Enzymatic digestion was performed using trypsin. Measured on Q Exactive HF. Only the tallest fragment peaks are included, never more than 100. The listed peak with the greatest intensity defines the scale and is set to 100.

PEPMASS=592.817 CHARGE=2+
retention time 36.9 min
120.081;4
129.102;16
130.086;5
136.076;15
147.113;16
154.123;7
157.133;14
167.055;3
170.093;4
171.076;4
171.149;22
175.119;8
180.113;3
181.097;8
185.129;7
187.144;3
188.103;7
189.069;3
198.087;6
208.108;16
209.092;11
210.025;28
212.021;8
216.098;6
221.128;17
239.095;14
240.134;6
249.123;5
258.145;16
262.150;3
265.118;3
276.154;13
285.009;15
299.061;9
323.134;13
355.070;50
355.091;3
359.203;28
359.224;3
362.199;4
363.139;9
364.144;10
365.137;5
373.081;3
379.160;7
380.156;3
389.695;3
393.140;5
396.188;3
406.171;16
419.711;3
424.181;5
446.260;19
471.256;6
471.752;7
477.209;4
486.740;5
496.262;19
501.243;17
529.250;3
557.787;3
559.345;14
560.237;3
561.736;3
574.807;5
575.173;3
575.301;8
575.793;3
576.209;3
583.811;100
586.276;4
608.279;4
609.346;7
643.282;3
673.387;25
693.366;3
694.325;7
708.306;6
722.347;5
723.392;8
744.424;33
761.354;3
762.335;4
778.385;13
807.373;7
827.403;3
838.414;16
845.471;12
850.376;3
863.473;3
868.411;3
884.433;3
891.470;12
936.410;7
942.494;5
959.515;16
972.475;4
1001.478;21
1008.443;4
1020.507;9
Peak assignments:
ion	m/z
y1	147.113
y2	276.154
y4	446.260
y5	559.345
y6	673.387
y7	744.424
y8	845.471
y9	959.515
y1-H2O	129.102
y1-NH3	130.086
y2-H2O	258.145
y9-NH3	942.494
y9-H2O^2	471.256
y9-NH3^2	471.752
b2-H2O	208.108
b2-NH3	209.092
b3-NH3	323.134
b4-NH3	424.181
b6-H2O	608.279
b7-NH3	722.347
b8-H2O	778.385
b9-H2O	891.470
b10-H2O	1020.507
precursor-H2O^2	583.811
Candidate sequences:
#1 QPNTANLGLEK	99%
Mods: none
Formula: C50H85N15O18
Calculated mass: 1183.6197 Da
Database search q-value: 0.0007